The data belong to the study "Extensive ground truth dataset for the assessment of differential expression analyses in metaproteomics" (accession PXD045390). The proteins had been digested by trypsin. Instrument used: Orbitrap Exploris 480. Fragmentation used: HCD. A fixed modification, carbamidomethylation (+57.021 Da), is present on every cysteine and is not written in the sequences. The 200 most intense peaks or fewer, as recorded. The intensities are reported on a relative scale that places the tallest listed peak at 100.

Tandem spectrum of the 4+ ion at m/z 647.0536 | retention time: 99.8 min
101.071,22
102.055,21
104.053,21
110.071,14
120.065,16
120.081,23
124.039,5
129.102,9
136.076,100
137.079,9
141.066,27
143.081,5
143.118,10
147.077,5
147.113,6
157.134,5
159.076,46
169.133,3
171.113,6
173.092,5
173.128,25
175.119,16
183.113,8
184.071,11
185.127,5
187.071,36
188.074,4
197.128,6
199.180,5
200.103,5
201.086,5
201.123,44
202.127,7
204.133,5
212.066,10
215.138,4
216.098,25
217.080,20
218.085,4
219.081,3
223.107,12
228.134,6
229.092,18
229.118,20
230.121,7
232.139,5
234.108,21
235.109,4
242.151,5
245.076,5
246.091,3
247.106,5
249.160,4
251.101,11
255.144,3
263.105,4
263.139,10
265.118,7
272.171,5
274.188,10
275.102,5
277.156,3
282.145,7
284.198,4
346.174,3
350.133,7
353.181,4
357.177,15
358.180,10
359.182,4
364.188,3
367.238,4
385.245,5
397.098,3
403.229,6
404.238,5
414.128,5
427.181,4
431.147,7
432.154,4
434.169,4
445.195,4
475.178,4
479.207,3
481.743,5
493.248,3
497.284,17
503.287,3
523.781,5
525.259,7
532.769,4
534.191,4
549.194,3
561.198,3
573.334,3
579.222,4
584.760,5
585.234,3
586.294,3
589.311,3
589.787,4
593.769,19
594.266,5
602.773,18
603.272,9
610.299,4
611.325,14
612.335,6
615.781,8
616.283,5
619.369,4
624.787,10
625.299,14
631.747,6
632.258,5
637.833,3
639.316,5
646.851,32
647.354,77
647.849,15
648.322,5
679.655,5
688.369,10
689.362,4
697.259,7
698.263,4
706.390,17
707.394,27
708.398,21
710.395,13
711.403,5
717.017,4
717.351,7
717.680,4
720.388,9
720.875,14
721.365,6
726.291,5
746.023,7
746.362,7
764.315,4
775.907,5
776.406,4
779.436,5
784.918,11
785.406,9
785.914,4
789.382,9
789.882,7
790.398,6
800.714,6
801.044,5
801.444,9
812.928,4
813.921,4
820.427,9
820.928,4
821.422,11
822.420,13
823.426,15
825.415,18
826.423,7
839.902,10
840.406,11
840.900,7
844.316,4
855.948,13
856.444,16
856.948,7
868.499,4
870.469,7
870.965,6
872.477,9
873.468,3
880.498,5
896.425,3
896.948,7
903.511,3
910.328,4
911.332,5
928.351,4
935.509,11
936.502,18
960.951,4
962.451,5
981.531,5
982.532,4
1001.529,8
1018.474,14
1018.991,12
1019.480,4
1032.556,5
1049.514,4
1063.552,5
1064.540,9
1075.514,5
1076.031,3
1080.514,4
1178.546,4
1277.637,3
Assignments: 101.071 [imm Q], 102.055 [imm E], 110.071 [imm H], 136.076 [imm Y], 137.079 [imm Y iso1], 159.076 [a2], 175.119 [y1], 187.071 [b2], 188.074 [b2 iso1], 255.144 [y2-NH3], 272.171 [y2], 346.174 [int. YSL-H2O], 350.133 [b3], 364.188 [int. YSL], 445.195 [int. SLDE], 481.743 [y8 2+], 497.284 [y4], 525.259 [y9 2+], 589.787 [y10 2+], 611.325 [y5], 639.316 [y11 2+], 710.395 [y6], 711.403 [y6 iso1], 717.017 [y18 3+], 717.351 [y18 3+ iso1], 717.680 [y18 3+ iso2], 746.023 [y19 3+], 746.362 [y19 3+ iso1], 789.382 [y13 2+], 789.882 [y13 2+ iso1], 825.415 [y7], 826.423 [y7 iso1], 839.902 [y14 2+], 840.406 [y14 2+ iso1], 840.900 [y14 2+ iso2], 960.951 [y16 2+], 1018.474 [y17 2+], 1049.514 [y9], 1178.546 [y10], 1277.637 [y11]
Assignment: GEYSLDEITHYVESHDVNPQPR
How sure: 99%
Mods: none
Matched intensity: 27%
Neutral mass: 2584.185 Da
Order not shown by the fragments: G1-E2, E7-I8, H10-Y11, P19-Q20